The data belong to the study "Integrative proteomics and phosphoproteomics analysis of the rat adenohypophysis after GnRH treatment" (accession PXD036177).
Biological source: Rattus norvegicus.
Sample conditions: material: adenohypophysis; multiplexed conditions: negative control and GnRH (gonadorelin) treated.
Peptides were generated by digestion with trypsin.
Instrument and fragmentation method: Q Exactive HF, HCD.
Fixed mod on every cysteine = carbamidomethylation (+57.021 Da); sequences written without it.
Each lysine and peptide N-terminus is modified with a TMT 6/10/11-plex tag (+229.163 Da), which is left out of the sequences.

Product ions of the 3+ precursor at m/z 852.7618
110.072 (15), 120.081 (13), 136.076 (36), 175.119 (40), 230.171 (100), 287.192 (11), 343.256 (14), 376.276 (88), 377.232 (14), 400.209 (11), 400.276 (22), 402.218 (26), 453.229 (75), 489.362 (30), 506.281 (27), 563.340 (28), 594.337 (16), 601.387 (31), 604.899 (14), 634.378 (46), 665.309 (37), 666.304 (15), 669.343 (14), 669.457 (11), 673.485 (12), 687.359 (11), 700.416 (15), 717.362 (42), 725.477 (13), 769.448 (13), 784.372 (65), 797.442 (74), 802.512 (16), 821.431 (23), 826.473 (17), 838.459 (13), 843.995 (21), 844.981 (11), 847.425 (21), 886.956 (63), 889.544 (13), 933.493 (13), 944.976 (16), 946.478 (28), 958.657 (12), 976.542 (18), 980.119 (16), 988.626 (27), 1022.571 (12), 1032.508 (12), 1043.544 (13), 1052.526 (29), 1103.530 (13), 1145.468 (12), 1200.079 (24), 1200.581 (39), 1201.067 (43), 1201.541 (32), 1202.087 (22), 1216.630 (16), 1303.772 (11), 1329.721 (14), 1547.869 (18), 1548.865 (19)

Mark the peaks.
y1 +R = 175.119; y3 +FM = 453.229; y5 +PD = 665.309; y6 +K = 1022.571; y13(2+) = 886.956; b2 +FE = 506.281; b3 +Y = 669.343; b4 +N(+0.98) = 784.372; b8 = 1145.468; b12(2+) = 946.478; b14(2+) +PD = 1052.526; imm(F) = 120.081; imm(Y) = 136.076; whole tag = 230.171

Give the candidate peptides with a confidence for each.
FEYN(+0.98)GSCGYLLKPDFMR
How sure: confident

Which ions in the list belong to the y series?
y1, y3, y5, y6 and y13.

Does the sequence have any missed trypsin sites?
No site was missed.

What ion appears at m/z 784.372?
Identity of m/z 784.372: b4 - the first 4 residues (FEYN), charge 1+.